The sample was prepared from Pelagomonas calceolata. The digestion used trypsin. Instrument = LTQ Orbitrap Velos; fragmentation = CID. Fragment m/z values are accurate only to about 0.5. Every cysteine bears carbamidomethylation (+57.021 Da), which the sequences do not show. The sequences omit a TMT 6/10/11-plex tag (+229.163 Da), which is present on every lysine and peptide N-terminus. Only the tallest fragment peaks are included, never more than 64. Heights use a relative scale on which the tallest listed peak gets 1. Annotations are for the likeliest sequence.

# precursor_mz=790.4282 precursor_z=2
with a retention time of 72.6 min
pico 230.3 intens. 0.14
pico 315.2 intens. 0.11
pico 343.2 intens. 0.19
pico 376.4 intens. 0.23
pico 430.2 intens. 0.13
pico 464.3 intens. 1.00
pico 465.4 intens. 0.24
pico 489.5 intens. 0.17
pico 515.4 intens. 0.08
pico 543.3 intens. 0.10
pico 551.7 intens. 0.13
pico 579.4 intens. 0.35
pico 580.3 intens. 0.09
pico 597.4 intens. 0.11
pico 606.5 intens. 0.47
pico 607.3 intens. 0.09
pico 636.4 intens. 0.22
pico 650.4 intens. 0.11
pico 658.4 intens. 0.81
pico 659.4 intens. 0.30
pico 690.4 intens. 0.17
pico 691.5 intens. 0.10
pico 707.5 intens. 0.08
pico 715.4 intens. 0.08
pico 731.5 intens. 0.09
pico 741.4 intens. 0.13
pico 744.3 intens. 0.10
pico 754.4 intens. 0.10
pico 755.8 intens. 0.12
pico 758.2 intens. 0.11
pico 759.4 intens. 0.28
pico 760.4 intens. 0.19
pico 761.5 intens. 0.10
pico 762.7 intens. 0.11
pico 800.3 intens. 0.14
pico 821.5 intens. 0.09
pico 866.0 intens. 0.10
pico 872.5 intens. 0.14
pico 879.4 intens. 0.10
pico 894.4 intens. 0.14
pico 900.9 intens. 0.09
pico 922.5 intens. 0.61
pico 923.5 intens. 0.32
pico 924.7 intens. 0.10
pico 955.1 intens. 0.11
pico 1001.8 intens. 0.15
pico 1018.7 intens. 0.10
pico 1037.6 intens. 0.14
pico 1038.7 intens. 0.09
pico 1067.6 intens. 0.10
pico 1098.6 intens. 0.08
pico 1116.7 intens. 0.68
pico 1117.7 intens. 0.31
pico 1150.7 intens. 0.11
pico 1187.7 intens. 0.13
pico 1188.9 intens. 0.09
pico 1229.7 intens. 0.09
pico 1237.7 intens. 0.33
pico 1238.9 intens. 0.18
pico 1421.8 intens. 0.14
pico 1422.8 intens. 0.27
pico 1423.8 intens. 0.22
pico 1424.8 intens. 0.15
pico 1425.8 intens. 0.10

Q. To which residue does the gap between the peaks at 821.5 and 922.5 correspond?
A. The step is 101.0; threonine (T) has residue mass 101.0 and matches it.

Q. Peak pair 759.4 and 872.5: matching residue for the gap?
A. Subtraction gives 113.1, which matches the residue mass of leucine or isoleucine (L/I) (113.1).

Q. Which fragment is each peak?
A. 464.3 [y4], 579.4 [y5 +D], 821.5 [y7 +LE], 922.5 [y8 +T], 1037.6 [y9 +D], 1150.7 [y10 +L], 1237.7 [y11 +S], 343.2 [b1 +L], 430.2 [b2 +S], 543.3 [b3 +L], 658.4 [b4 +D], 759.4 [b5 +T], 872.5 [b6 +L], 1116.7 [b8 +ED], 1187.7 [b9 +A], 741.4 [b5-18], 1098.6 [b8-18], 315.2 [a1], 515.4 [a3], 731.5 [a5], 465.4 [y4 iso1], 580.3 [y5 iso1], 659.4 [b4 iso1], 923.5 [y8 iso1], 1038.7 [y9 iso1], 1117.7 [b8 iso1], 1238.9 [y11 iso1]

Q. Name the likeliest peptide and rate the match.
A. LSLDTLEDAFAR
Posterior probability: 0.99
Also possible: none close

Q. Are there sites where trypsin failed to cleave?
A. No, none.

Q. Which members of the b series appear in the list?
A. b1, b2, b3, b4, b5, b6, b8 and b9.